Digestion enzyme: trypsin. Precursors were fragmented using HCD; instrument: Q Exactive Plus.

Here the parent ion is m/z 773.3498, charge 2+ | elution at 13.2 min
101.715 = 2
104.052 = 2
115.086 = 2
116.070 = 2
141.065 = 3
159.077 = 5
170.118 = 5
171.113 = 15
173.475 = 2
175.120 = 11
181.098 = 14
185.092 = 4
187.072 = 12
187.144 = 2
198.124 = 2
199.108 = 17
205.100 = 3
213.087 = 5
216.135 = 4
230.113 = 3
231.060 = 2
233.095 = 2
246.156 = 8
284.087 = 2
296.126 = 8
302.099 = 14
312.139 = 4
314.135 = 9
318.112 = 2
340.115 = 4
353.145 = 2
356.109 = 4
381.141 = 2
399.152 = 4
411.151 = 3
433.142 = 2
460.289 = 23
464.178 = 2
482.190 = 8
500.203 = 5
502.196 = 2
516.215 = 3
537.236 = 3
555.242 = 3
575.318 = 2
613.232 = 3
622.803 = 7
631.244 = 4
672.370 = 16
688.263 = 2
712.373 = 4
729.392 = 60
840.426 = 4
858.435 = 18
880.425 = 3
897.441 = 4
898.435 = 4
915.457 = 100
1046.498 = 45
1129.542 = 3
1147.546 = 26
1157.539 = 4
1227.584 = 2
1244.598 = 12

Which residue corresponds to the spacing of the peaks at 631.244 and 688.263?
The gap comes to 57.019. The residue that fits is glycine (G), residue mass 57.021.

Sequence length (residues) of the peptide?
Number of residues: 14.

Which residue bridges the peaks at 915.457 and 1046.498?
Observed 131.041, residue mass 131.040, matched to methionine (M).

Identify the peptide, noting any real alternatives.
{"ADDPTMGEGPDK[hydroxyisobutyryl]AR": 0.90}

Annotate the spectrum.
175.120 (y1); 246.156 (y2); 460.289 (y3); 575.318 (y4); 672.370 (y5); 729.392 (y6); 858.435 (y7); 915.457 (y8); 1046.498 (y9); 1147.546 (y10); 1244.598 (y11); 622.803 (y11^2); 187.072 (b2); 302.099 (b3); 399.152 (b4); 500.203 (b5); 631.244 (b6); 688.263 (b7); 840.426 (y7-H2O); 897.441 (y8-H2O); 898.435 (y8-NH3); 1129.542 (y10-H2O); 284.087 (b3-H2O); 381.141 (b4-H2O); 482.190 (b5-H2O); 613.232 (b6-H2O); 159.077 (a2); 171.113 (int. PT-CO); 181.098 (int. PT-H2O); 185.092 (int. DP-CO); 199.108 (int. PT); 205.100 (int. TM-CO); 213.087 (int. DP); 231.060 (int. DD); 233.095 (int. TM); 296.126 (int. DPT-H2O); 314.135 (int. DPT); 318.112 (int. MGE); 516.215 (int. PTMGE); 104.052 (M immonium)